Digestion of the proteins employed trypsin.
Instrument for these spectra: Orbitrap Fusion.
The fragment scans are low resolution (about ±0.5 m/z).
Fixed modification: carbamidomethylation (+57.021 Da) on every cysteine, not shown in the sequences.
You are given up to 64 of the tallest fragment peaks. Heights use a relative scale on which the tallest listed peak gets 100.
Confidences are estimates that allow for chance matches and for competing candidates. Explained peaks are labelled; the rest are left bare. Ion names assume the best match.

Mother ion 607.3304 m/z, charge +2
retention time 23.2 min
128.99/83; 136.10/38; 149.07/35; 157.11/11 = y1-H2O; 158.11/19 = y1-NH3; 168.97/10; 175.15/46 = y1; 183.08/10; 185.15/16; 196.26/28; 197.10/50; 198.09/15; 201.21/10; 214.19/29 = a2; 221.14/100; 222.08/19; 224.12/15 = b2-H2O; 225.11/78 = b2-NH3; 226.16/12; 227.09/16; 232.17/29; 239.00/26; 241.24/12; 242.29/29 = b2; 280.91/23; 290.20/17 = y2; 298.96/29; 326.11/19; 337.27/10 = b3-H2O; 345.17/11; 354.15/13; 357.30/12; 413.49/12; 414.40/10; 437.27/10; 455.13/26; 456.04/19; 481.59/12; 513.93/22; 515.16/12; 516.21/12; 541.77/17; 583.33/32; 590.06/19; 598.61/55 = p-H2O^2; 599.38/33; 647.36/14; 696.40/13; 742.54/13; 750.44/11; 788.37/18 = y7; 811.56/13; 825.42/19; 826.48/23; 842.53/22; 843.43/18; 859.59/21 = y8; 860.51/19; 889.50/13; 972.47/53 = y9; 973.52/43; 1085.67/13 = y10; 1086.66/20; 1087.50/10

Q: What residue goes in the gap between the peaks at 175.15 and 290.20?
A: Observed 115.05, residue mass 115.03, matched to aspartate (D).

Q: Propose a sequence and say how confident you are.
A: {"KLLAGNTPEDR": 0.99}

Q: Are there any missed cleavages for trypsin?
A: Yes, 1; the enzyme did not cut after K1.

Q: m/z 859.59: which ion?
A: m/z 859.59: y8, the last 8 residues (AGNTPEDR), charge 1+.

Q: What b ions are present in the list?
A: b2.

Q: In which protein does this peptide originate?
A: Nuclease (MSMEI_0363, I7G300), residues 946 to 956.